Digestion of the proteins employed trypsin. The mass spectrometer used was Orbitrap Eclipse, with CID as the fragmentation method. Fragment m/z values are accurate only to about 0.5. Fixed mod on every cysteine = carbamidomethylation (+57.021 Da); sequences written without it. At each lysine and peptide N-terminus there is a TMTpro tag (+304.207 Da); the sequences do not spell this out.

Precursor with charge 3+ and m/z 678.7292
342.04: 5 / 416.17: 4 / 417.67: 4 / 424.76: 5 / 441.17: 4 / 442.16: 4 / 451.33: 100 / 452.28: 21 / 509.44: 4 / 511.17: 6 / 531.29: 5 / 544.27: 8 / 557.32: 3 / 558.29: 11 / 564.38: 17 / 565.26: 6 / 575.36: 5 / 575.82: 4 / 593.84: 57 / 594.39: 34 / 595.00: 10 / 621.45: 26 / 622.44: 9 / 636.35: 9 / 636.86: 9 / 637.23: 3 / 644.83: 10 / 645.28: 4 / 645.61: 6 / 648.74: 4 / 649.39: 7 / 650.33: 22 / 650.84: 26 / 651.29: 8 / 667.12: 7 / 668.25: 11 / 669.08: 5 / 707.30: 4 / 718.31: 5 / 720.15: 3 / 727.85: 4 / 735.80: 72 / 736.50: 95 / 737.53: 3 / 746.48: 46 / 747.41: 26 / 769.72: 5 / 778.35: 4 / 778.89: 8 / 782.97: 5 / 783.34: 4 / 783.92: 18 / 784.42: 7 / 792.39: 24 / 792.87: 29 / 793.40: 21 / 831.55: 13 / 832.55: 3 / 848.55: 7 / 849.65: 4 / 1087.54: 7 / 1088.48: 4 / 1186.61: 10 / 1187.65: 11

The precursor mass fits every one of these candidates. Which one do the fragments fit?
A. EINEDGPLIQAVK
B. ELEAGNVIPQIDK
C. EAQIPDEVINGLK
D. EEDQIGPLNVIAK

Which one? C, EAQIPDEVINGLK. Count of matched b and y ions: 4 for A, 5 for B, 10 for C and 6 for D.

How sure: 99%
Explained peaks:
* 451.33 = y1+
* 735.80 = b11++
* 593.84 = b8++
* 746.48 = b4+
* 621.45 = y3+
* 747.41 = b4+ isotope
* 650.84 = b9++
* 452.28 = y1+ isotope
* 783.92 = b12-H2O++ or b12-NH3++
* 564.38 = y2+
* 831.55 = y5-NH3+
* 1186.61 = b8+
* 644.83 = y9++
* 622.44 = y3+ isotope
* 636.35 = y9-NH3++ or y9-H2O++
* 544.27 = b7++
* 848.55 = y5+
* 1087.54 = b7+
* 565.26 = y2+ isotope
* 424.76 = y5++
* 1088.48 = b7+ isotope
* 849.65 = y5+ isotope
* 832.55 = y5-NH3+ isotope